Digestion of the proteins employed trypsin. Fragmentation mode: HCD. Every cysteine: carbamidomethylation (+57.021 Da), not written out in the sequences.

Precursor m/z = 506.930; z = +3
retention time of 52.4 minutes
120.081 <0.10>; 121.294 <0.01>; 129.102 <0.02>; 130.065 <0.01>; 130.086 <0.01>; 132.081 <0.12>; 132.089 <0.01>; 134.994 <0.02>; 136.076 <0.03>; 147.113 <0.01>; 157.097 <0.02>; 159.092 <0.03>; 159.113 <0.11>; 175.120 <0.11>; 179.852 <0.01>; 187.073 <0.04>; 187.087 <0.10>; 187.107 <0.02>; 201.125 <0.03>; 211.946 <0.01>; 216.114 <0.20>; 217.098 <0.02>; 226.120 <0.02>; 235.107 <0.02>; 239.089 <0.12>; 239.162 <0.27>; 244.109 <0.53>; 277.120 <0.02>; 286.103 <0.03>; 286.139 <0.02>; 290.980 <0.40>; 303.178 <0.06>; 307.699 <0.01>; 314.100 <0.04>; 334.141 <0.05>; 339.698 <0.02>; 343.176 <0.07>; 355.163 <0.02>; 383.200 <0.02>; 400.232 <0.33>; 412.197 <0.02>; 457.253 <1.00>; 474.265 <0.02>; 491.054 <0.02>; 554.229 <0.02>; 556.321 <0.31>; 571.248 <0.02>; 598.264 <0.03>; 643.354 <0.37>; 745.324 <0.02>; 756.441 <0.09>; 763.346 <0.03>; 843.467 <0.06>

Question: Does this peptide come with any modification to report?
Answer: No, none to report.

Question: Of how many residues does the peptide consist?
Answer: 14 residues long.

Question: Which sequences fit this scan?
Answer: GWVGEFSLSVGPQR 0.99

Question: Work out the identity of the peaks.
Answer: F immonium (120.081); internal-VG-CO (129.102); internal-VG (157.097); W immonium (159.092); internal-SV-CO (159.113); y1 (175.120); internal-GE (187.073); internal-SV (187.107); internal-SL (201.125); a2 (216.114); internal-FS-H2O (217.098); internal-PQ (226.120); internal-FS (235.107); b2 (244.109); internal-EF (277.120); internal-VGE (286.139); y2 (303.178); internal-GEF (334.141); b3 (343.176); y3 (400.232); y4 (457.253); y5 (556.321); y6 (643.354); y7 (756.441); b7 (763.346); y8 (843.467)

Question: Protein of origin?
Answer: 182 kDa tankyrase-1-binding protein (TNKS1BP1, Q9C0C2), residues 1085 to 1098.

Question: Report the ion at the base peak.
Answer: At m/z 457.253 the ion is y4, which denotes the last 4 residues (GPQR), charge 1+.